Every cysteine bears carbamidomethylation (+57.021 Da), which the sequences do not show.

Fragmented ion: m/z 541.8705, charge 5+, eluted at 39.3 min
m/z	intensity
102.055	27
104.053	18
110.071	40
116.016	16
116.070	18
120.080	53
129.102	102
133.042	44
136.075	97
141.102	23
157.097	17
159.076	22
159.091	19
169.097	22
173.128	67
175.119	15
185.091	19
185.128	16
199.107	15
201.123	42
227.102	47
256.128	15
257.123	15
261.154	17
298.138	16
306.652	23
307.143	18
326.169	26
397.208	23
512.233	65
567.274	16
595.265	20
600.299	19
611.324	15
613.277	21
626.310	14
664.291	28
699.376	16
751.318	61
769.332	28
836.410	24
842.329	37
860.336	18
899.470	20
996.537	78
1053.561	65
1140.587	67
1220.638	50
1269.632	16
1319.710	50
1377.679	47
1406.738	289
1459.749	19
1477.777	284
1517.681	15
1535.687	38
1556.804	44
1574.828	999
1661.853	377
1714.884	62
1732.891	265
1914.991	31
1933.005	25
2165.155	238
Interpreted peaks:
1574.828 y13
1661.853 y14
1406.738 y11
1477.777 y12
1732.891 y15
173.128 SL-28 internal
512.233 b5
1714.884 y15-18
1319.710 y10
1220.638 y9
227.102 b2
1556.804 y13-18
133.042 imm C(cam)
201.123 SL internal
110.071 imm H
842.329 b8-18
1914.991 y17-18
102.055 imm E
326.169 b3
1933.005 y17
397.208 b4
141.102 PA-28 internal
159.076 AS internal
169.097 PA internal
613.277 b6
595.265 b6-18
185.091 SP internal
1459.749 y12-18
860.336 b8
157.097 SP-28 internal
185.128 LA internal
199.107 a2
175.119 y1
256.128 ASP internal
Proposed sequence: PEVADTCSLASPASVCRTQHLHLR 99%
PTMs: only the fixed ones | Chemical formula: C112H185N37O37S2 | Monoisotopic mass: 2704.3174 Da | Matched intensity: 72% | Bonds covered: 15 of 23 | Neutral mass: 2704.316 Da | Order taken from the database: P1-E2, C16-L23
Likely co-fragmented peptide: QQMWISKQEYDESGPSIVHRKC (5+), giving b2 257.123, y2 307.143, y4 600.299, y8 996.537, y9 1053.561, y10 1140.587, y11 1269.632

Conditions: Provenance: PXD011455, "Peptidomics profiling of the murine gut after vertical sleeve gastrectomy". Species of origin: Mus musculus. The study asks whether raised plasma GLP-1 and PYY after bariatric surgery come from changes in gut hormone production. Peptides were profiled in stomach, intestinal regions and pancreas of mice after vertical sleeve gastrectomy or sham surgery. Sample details: extract: 80% acetonitrile supernatant, HLB solid phase extraction, reduced and alkylated peptides. The peptides under study were measured in the absence of a protease digestion step. The data come from Q Exactive.